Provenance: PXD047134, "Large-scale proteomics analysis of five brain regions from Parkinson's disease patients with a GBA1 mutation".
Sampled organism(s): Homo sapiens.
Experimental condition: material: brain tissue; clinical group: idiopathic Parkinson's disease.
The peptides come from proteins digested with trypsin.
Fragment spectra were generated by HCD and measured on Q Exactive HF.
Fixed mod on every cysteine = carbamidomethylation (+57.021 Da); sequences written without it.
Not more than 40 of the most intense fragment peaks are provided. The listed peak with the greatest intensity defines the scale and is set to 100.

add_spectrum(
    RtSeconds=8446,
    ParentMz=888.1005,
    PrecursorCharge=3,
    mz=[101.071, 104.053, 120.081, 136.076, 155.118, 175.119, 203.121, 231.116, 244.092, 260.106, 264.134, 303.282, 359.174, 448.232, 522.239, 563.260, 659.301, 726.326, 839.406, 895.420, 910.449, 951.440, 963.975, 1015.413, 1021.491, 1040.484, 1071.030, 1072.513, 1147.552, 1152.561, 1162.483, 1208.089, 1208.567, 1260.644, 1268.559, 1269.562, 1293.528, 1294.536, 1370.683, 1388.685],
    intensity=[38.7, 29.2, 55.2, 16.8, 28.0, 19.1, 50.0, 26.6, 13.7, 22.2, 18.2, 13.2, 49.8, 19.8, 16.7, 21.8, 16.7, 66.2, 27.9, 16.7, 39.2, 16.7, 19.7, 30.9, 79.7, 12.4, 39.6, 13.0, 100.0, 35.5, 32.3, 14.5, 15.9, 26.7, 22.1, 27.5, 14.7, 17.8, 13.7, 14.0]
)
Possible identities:
  VMQYVN(+0.98)GAATTHQLPVAEAMLTCR [0.90]
Mods: deamidation on N6
Calculated monoisotopic mass: 2661.2713 Da
Precursor mass error: +3.1 ppm
Bonds covered: 10 of 23
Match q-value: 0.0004
Precursor neutral mass: 2661.280 Da
Order not fixed by the main ion series: V1-M2, G7-H12, P15-V16, A17-C23
Annotated peaks:
1147.55 → y10
1021.49 → y19 2+
203.12 → a2
359.17 → b3
1071.03 → y20 2+
101.07 → Imm-Q
1152.56 → y21 2+
104.05 → Imm-M
1260.64 → y11
231.12 → b2
260.11 → int. MQ
963.98 → y18 2+
175.12 → y1
136.08 → Imm-Y
951.44 → y8
522.24 → b4
1208.09 → y22-NH3 2+
1388.69 → y12
244.09 → int. N(+0.98)GA
1370.68 → y12-H2O